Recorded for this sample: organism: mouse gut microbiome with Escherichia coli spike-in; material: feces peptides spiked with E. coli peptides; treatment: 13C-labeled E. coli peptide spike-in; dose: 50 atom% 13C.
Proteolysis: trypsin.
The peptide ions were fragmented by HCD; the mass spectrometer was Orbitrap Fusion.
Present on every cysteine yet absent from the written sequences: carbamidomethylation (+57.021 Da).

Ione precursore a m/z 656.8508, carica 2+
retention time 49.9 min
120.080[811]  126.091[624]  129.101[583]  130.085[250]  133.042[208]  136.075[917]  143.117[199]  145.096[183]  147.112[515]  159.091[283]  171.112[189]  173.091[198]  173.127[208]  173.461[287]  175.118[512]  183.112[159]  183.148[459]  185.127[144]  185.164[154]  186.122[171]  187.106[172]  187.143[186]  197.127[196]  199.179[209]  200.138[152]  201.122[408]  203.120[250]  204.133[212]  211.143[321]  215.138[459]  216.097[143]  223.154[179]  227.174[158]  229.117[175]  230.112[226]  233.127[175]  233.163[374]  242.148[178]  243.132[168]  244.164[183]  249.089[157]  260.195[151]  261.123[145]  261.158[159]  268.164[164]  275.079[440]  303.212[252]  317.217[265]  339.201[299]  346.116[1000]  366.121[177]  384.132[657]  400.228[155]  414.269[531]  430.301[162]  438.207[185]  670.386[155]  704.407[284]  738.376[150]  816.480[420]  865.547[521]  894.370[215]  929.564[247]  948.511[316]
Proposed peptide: DMHIGDTIIGIK
Posterior probability: 99%
Alternatives: -
Modifications: none
Elemental formula: C57H97N15O18S
Calculated monoisotopic mass: 1311.6857 Da
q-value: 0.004
Observed mass: 1311.687 Da
Marked peaks: y1-H2O at 129.101, y1-NH3 at 130.085, y1 at 147.112, y2 at 260.195, y3 at 317.217, b3-H2O at 366.121, b3 at 384.132, y8-NH3(2+) at 400.228, y4 at 430.301, y8 at 816.480, y9 at 929.564